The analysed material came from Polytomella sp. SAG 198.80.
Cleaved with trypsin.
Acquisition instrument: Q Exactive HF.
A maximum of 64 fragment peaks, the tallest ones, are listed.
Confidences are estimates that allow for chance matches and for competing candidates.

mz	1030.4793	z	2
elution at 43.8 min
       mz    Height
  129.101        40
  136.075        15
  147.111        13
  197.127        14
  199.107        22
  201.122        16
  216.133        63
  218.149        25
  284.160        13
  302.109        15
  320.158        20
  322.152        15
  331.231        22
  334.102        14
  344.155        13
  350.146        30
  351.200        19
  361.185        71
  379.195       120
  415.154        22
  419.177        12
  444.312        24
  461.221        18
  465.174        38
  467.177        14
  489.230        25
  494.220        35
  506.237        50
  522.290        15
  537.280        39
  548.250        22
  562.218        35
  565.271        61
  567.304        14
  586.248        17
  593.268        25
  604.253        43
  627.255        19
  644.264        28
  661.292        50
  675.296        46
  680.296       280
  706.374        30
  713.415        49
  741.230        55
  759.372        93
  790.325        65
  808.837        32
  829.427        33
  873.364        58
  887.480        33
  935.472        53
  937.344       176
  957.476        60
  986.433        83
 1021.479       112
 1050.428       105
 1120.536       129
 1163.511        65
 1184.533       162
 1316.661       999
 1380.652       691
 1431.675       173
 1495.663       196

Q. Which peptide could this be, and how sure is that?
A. {"SKYWDPVYEDAM[Oxidation]DLIAK": "99%"}

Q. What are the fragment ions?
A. 147.111: y1; 218.149: y2; 331.231: y3; 444.312: y4; 706.374: y6; 1021.479: y9; 1184.533: y10; 1380.652: y12; 216.133: b2; 379.195: b3; 565.271: b4; 680.296: b5; 808.837: b13++; 129.101: y1-H2O; 201.122: y2-NH3; 713.415: y7-CH4SO; 957.476: y9-CH4SO; 1120.536: y10-CH4SO; 1316.661: y12-CH4SO; 199.107: b2-NH3; 361.185: b3-H2O; 548.250: b4-NH3; 351.200: a3; 537.280: a4; 334.102: internal-DAM[Oxidation]; 465.174: internal-YWD; 489.230: internal-PVYE; 593.268: internal-KYWD; 604.253: internal-PVYED; 675.296: internal-PVYEDA; 136.075: Y immonium

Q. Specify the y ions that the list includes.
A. y1, y2, y3, y4, y6, y9, y10 and y12.

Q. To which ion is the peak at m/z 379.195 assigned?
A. Peak m/z 379.195 -> b3: the first 3 residues (SKY), charge 1+.

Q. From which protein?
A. Citrate synthase (PPAR00522_LOCUS15355, A0A6U0X887, Polytomella parva), residues 194 to 210.

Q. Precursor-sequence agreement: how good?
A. Theoretical m/z 1030.4877; mass error -8.2 ppm.